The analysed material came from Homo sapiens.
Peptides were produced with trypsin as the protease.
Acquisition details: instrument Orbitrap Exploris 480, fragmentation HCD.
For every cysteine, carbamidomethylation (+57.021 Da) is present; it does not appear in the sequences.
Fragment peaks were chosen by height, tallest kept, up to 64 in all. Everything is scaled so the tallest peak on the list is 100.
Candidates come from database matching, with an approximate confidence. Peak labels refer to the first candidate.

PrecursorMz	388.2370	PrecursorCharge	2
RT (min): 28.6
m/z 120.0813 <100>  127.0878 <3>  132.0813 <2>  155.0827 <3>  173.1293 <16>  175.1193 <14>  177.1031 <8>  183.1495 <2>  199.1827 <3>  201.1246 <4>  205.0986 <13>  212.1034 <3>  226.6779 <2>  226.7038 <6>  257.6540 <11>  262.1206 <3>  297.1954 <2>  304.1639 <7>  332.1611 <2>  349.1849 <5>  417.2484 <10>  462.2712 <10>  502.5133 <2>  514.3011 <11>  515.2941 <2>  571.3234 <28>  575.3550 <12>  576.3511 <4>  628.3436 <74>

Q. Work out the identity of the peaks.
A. 173.1293 a2, 175.1193 y1, 575.3550 y5, 462.2712 y4, 349.1849 y3, 201.1246 b2, 332.1611 y3-17

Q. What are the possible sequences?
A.
1) SLILSSR: fairly high
Probably co-isolated: FGGPLER [z=2] - 205.0986 b2, 262.1206 b3, 304.1639 y2, 417.2484 y3, 514.3011 y4, 571.3234 y5, 628.3436 y6